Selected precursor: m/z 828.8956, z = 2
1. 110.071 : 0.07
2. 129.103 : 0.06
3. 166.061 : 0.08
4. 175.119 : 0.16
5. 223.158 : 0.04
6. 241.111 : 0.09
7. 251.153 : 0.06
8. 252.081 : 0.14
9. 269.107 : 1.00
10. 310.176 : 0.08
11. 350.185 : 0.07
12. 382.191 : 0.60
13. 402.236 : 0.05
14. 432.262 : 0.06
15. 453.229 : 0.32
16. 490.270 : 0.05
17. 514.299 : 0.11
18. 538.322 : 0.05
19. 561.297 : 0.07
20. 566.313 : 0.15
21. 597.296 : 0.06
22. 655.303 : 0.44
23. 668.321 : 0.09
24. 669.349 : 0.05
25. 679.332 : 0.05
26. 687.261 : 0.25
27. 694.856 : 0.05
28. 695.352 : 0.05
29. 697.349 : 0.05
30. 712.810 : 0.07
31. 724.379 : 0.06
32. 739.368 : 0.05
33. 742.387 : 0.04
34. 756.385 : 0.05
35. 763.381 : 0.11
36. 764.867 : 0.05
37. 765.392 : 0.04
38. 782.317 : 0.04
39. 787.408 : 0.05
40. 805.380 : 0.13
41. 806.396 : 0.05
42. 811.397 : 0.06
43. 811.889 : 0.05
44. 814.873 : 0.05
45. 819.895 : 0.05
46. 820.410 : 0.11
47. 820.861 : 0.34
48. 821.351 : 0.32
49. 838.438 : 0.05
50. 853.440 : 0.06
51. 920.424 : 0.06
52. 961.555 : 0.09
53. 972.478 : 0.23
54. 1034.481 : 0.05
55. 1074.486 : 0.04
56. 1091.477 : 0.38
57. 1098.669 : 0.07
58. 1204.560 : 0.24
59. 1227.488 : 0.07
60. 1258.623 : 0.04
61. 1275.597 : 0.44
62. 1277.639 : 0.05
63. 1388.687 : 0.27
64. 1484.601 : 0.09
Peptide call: MHIAIGNDHAGTEYK, probability 0.99
PTMs: none; Chemical formula: C71H109N21O23S; Calculated mass: 1655.7726 Da; Precursor error: +2.4 ppm; Share of listed intensity explained: 51%; From protein: Sugar-phosphate isomerase, RpiB/LacA/LacB family (Celly_1312, F0RH99); Protein positions: 1-15
Peak labels: {"immonium H": 110.071, "y1-H2O": 129.103, "internal HI-CO": 223.158, "a2": 241.111, "internal HI": 251.153, "b2": 269.107, "y2": 310.176, "b3": 382.191, "b4": 453.229, "a5": 538.322, "b5": 566.313, "y6": 668.321, "y14++": 763.381, "y7": 805.380, "precursor-H2O++": 819.895, "y10": 1091.477, "y11": 1204.560, "y12": 1275.597, "y13": 1388.687}

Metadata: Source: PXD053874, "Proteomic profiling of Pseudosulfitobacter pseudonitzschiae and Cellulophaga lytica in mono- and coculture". The study covers Cellulophaga lytica and Pseudosulfitobacter pseudonitzschiae. The proteins had been digested by trypsin. Spectra from Orbitrap Exploris 480, fragmentation method HCD.